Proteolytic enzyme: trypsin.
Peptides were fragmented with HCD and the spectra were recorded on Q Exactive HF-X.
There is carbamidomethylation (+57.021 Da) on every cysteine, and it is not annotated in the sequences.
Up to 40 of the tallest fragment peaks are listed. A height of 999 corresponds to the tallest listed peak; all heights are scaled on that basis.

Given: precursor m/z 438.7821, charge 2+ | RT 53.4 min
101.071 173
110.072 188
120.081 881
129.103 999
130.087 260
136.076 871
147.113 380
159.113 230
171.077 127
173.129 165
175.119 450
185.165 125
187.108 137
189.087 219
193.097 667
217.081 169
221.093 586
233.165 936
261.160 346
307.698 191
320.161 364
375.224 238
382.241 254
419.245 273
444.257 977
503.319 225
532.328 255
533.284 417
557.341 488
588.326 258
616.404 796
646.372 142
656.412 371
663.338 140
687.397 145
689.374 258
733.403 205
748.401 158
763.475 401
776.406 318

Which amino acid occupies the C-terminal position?
K, that is, lysine.

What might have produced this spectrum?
{"LFLKVEK": "99%"}

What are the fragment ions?
* 120.081 = imm(F)
* 129.103 = y(1)-H2O+
* 130.087 = y(1)-NH3+
* 147.113 = y(1)+
* 233.165 = a(2)+
* 261.160 = b(2)+
* 375.224 = y(3)+
* 382.241 = y(6)++
* 503.319 = y(4)+
* 616.404 = y(5)+
* 763.475 = y(6)+
Probable second peptide in the scan: GYVLPTAR (2+), giving y(1)+ 175.119, b(2)+ 221.093, b(3)+ 320.161, y(4)+ 444.257, y(5)+ 557.341, y(6)+ 656.412